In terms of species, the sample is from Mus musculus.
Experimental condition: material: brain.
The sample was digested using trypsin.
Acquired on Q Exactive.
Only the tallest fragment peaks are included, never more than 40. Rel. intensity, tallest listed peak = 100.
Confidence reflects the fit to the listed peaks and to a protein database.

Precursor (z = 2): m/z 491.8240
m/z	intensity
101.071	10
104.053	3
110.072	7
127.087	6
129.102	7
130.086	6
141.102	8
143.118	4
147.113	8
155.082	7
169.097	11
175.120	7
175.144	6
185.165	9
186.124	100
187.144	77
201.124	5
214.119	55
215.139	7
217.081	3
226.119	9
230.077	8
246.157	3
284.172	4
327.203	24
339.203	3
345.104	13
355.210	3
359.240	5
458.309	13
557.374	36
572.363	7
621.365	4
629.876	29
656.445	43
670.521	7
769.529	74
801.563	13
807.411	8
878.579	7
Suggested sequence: NVLVVVLAR
Certainty: confident
Runners-up: none
Mods: none | Molecular formula: C45H83N13O11 | Mass error: -0.1 ppm | Explained intensity: 55% | Measured neutral mass: 981.633 Da
Peaks accounted for: 175.120 -> y1+ | 186.124 -> a2+ | 214.119 -> b2+ | 246.157 -> y2+ | 327.203 -> b3+ | 359.240 -> y3+ | 458.309 -> y4+ | 557.374 -> y5+ | 656.445 -> y6+ | 769.529 -> y7+